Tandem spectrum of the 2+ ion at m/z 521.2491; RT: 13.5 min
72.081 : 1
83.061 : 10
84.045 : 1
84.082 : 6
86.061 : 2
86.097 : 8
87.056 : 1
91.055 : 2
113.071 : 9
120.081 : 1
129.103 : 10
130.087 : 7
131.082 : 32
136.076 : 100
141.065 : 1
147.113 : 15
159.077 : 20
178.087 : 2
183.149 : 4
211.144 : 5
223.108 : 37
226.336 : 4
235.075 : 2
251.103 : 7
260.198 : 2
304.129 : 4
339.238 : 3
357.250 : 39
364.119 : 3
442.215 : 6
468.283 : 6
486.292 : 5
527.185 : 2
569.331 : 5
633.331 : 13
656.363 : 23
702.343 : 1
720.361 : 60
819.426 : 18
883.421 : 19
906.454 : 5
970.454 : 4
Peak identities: 147.113 is y1 +K; 260.198 is y2 +L; 357.250 is y3 +P; 486.292 is y4 +E; 633.331 is y5 +M(+15.99); 720.361 is y6 +S; 883.421 is y7 +Y; 442.215 is y7(2+); 970.454 is y8 +S; 159.077 is b2 +AS; 129.103 is y1-18; 130.087 is y1-17; 339.238 is y3-18; 468.283 is y4-18; 569.331 is y5-64; 656.363 is y6-64; 819.426 is y7-64; 906.454 is y8-64; 141.065 is b2-18; 304.129 is b3-18; 131.082 is a2; 183.149 is internal-PL-28; 211.144 is internal-PL; 223.108 is internal-SY-28; 235.075 is internal-SM(+15.99); 251.103 is internal-SY; 364.119 is internal-SM(+15.99)E; 527.185 is internal-YSM(+15.99)E; 84.045 is imm E-18; 84.082 is imm K-17; 86.097 is imm L/I; 136.076 is imm Y
Putative peptide: ASYSM(+15.99)EPLK [very high, 99%]
Chemical formula: C45H72N10O16S; Calculated monoisotopic mass: 1040.4848 Da; Precursor mass error: -1.2 ppm; Intensity explained: 93%; Bonds covered: 8 of 8; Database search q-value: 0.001; Measured neutral mass: 1040.484 Da; Stretches of unproven order: none

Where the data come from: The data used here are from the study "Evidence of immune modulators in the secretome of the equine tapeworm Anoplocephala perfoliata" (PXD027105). Sample details: organism: Anoplocephala perfoliata; material: excretory-secretory products (culture supernatant of adult worms); medium: supplemented DMEM; time: 5 h in vitro maintenance. Digestion enzyme: trypsin. Spectra from Q Exactive HF.